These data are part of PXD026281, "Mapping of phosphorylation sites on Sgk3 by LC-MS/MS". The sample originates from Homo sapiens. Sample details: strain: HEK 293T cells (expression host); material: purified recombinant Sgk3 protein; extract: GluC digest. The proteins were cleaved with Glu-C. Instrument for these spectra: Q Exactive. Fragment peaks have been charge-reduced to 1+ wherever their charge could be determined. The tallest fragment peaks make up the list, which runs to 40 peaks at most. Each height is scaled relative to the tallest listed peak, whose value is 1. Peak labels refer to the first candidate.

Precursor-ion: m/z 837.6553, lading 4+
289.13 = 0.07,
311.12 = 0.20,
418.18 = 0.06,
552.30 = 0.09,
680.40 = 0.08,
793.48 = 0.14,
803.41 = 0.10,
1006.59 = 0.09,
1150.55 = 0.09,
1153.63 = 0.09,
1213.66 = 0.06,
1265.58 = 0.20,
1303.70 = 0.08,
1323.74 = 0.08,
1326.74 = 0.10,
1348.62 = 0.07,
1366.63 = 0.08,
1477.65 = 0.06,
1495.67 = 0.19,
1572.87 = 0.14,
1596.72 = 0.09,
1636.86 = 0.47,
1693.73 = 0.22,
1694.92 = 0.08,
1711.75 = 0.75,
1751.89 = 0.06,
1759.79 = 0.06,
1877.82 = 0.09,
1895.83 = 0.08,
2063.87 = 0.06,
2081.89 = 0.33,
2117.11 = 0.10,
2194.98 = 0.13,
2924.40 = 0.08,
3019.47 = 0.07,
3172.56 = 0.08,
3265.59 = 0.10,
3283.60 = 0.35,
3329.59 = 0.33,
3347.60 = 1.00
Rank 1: no peptide assigned
Neutral mass: 3346.592 Da